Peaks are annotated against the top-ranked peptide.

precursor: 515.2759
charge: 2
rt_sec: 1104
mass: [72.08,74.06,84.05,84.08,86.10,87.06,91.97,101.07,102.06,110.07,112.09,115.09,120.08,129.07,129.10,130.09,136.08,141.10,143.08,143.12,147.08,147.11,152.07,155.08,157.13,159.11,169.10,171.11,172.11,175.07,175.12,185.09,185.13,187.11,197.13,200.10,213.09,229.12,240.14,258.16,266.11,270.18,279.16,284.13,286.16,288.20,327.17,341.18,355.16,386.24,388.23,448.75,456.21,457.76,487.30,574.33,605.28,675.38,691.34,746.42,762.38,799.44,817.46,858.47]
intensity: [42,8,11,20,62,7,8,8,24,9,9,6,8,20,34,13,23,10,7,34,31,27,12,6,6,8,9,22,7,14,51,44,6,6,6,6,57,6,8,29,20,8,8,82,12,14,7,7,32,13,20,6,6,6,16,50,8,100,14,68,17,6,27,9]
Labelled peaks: [(675.38, "y7+"), (284.13, "b3+"), (746.42, "y8+"), (213.09, "b2+"), (175.12, "y1+"), (574.33, "y6+"), (185.09, "a2+"), (72.08, "V immonium"), (143.12, "internal VA-CO"), (355.16, "b4+"), (817.46, "y9+"), (171.11, "internal VA"), (388.23, "y4+"), (266.11, "b3-H2O+"), (487.30, "y5+"), (141.10, "internal PA-CO"), (112.09, "R-NH3 immonium"), (169.10, "internal PA"), (159.11, "internal SV-CO"), (240.14, "internal PAA"), (74.06, "T immonium"), (143.08, "internal AA"), (341.18, "internal PAAT"), (327.17, "a4+"), (457.76, "y10++"), (115.09, "internal AA-CO"), (456.21, "b5+"), (448.75, "y10-H2O++"), (799.44, "y9-H2O+"), (187.11, "internal SV")]
Leading candidate: DPAATSVAAAR - very high, 99%
Chemical formula: C42H72N14O16; Calculated monoisotopic mass: 1028.5251 Da; Error: +11.8 ppm; Explained intensity: 61%; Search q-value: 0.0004; Protein match: Ubiquitin-conjugating enzyme E2 C (UBE2C, O00762); Species: Homo sapiens; Stretches of unproven order: none

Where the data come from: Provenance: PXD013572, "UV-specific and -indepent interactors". This one is from Homo sapiens. Digestion: trypsin. Which instrument and fragmentation? Q Exactive and HCD.